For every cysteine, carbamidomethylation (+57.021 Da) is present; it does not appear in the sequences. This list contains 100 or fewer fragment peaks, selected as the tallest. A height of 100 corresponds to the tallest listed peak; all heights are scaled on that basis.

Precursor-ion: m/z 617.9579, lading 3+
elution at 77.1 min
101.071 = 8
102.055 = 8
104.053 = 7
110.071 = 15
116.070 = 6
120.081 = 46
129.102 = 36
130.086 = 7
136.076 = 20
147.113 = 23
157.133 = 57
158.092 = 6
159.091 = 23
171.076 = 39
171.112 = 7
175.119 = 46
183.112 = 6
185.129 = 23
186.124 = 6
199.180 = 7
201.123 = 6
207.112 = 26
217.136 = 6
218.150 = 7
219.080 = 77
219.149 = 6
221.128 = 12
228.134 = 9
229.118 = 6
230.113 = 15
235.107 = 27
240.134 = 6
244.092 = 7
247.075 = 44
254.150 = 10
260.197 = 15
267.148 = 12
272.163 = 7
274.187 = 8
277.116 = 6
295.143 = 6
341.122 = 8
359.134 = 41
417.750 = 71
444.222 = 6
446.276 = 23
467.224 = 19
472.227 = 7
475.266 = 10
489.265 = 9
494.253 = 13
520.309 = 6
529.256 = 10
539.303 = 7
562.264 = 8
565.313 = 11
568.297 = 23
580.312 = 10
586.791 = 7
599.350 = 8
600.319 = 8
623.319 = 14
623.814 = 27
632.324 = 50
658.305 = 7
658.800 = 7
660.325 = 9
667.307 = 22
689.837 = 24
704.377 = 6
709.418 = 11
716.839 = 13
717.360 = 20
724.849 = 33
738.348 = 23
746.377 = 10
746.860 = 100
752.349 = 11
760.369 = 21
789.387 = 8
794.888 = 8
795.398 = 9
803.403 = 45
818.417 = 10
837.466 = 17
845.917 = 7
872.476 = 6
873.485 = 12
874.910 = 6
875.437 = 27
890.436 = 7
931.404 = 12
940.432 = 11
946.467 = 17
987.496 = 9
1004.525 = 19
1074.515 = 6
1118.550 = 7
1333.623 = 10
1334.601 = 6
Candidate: DMINDQGEDIRGAYVR
ID confidence: secure
Competing matches: none
Calculated mass: 1850.8581 Da; Intensity explained: 38%; Bonds covered: 10 of 15; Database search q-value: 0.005; Observed mass: 1850.852 Da; Termini: one end was not made by the enzyme
Matched peaks: Q immonium at 101.071; E immonium at 102.055; M immonium at 104.053; Y immonium at 136.076; y_1-NH3 at 158.092; y_1 at 175.119; a_2 at 219.080; b_2 at 247.075; y_2 at 274.187; y_7²⁺ at 417.750; y_8²⁺ at 475.266; y_5 at 565.313; y_10²⁺ at 568.297; y_11-H2O²⁺ at 623.319; y_11-NH3²⁺ at 623.814; y_11²⁺ at 632.324; y_12²⁺ at 689.837; y_6-NH3 at 704.377; y_13-NH3²⁺ at 738.348; y_13²⁺ at 746.860; y_14-NH3²⁺ at 794.888; y_14²⁺ at 803.403; y_10-NH3 at 1118.550

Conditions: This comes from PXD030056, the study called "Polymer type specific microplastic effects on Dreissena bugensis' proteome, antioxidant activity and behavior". The sample material stems from Dreissena rostriformis bugensis. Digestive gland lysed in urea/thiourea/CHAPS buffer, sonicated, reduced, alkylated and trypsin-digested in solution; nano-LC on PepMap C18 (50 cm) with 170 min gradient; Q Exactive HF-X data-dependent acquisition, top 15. Sample conditions: material: digestive gland. Cleavage enzyme: trypsin. Acquisition was done on Q Exactive HF-X.